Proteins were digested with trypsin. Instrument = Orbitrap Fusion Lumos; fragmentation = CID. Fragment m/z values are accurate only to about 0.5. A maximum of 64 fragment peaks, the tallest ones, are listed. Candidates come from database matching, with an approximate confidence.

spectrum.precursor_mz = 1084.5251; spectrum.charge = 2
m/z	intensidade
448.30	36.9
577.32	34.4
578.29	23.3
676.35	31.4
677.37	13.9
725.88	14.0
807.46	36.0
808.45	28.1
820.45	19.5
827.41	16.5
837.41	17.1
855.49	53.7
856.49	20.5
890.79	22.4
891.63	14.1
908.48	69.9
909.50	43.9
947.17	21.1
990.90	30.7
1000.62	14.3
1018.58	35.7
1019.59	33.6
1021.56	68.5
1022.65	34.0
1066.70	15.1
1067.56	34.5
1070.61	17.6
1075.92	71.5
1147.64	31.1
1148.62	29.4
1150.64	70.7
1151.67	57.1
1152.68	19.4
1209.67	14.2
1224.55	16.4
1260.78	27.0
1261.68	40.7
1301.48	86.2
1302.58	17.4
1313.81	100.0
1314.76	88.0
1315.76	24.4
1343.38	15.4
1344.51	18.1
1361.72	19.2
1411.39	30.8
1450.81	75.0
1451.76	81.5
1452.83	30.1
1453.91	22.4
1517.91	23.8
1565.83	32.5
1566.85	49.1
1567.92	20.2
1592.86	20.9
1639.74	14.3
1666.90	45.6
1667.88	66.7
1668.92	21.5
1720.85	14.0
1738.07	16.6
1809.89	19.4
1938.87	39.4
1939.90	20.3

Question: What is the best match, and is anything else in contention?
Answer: STSLLTDHYELTMVEAAMR (prob. 99%)

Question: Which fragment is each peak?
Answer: y11+ (1313.81), y11+ iso1 (1314.76), y12+ iso1 (1451.76), y12+ (1450.81), p-H2O++ (1075.92), y10+ (1150.64), y8+ (908.48), y9+ (1021.56), y10+ iso1 (1151.67), b8+ (855.49), y14+ (1666.90), y8+ iso1 (909.50), y4+ (448.30), y7+ (807.46), b9+ (1018.58), y5+ (577.32), y9+ iso1 (1022.65), y13+ (1565.83), y6+ (676.35), b10+ (1147.64), y17++ (990.90), b11+ (1260.78), y15++ (890.79), y16++ (947.17), b8+ iso1 (856.49), b12+ (1361.72), b8-H2O+ (837.41), a8+ (827.41), b9-H2O+ (1000.62), b15+ (1720.85), y12++ (725.88), y6+ iso1 (677.37)